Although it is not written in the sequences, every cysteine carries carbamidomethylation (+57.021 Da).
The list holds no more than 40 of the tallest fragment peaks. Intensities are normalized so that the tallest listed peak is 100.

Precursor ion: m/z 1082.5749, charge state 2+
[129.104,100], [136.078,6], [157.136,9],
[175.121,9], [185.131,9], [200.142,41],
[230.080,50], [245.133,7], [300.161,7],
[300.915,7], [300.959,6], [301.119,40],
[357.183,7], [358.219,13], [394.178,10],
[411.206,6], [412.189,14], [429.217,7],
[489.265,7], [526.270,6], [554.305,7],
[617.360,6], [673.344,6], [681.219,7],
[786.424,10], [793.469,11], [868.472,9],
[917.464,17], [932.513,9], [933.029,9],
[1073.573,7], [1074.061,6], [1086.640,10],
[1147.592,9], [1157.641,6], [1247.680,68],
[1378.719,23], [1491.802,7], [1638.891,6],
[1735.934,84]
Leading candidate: DNAKPFLMPIEDVFTITGR
Confidence in the match: 0.99
Calculated monoisotopic mass: 2163.1034 Da; Error: +14.7 ppm; Explained intensity: 67%; Bond coverage: 9 of 18; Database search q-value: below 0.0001; Protein: Elongation factor Tu (tuf, A0AAW8R7R3); Position in protein: 206-224; Residues the ladder does not order: D1-N2, P9-D12, V13-G18
Fragment ions:
[129.104,100] <unassigned>, [136.078,6] <unassigned>, [157.136,9] <unassigned>,
[175.121,9] <y1>, [185.131,9] <unassigned>, [200.142,41] <internal-AK>,
[230.080,50] <b2>, [245.133,7] <internal-PF>, [300.161,7] <unassigned>,
[300.915,7] <unassigned>, [300.959,6] <unassigned>, [301.119,40] <b3>,
[357.183,7] <unassigned>, [358.219,13] <internal-PFL>, [394.178,10] <unassigned>,
[411.206,6] <b4-H2O>, [412.189,14] <b4-NH3>, [429.217,7] <b4>,
[489.265,7] <unassigned>, [526.270,6] <b5>, [554.305,7] <unassigned>,
[617.360,6] <unassigned>, [673.344,6] <b6>, [681.219,7] <unassigned>,
[786.424,10] <b7>, [793.469,11] <y7>, [868.472,9] <y15^2+>,
[917.464,17] <b8>, [932.513,9] <y16^2+>, [933.029,9] <unassigned>,
[1073.573,7] <precursor-H2O^2+>, [1074.061,6] <precursor-NH3^2+>, [1086.640,10] <unassigned>,
[1147.592,9] <unassigned>, [1157.641,6] <unassigned>, [1247.680,68] <y11>,
[1378.719,23] <y12>, [1491.802,7] <y13>, [1638.891,6] <y14>,
[1735.934,84] <y15>

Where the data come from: Experimental condition: material: bacterial cells; medium: meat simulation medium; time: exponential growth phase. The digestion used trypsin. Data were collected with HCD fragmentation on Q Exactive HF-X.